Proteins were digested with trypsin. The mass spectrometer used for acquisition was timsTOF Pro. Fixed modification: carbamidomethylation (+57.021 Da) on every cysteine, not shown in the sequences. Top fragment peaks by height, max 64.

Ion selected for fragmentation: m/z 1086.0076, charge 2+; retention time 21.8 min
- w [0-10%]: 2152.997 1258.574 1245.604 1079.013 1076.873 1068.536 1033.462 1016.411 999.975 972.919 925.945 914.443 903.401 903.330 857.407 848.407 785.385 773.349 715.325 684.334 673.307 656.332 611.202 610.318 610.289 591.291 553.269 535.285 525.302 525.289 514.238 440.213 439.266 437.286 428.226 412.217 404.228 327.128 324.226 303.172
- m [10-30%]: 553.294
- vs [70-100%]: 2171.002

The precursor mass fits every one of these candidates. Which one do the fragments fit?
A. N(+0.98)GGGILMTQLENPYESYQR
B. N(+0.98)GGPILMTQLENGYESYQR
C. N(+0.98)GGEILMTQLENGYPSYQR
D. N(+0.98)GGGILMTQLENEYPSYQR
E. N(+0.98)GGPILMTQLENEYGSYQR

Candidate E, N(+0.98)GGPILMTQLENEYGSYQR.

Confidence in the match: fairly confident
Annotation: y2+ at 303.172 | y4+ at 553.269 | y5+ at 610.289 | y6+ at 773.349 | y10+ at 1258.574 | y17++ at 999.975 | b4+ at 327.128 | b5+ at 440.213 | b6+ at 553.294 | b7+ at 684.334 | b8+ at 785.385 | b6-H2O+ at 535.285 | a5+ at 412.217 | a6+ at 525.302 | p+ at 2171.002 | int PIL at 324.226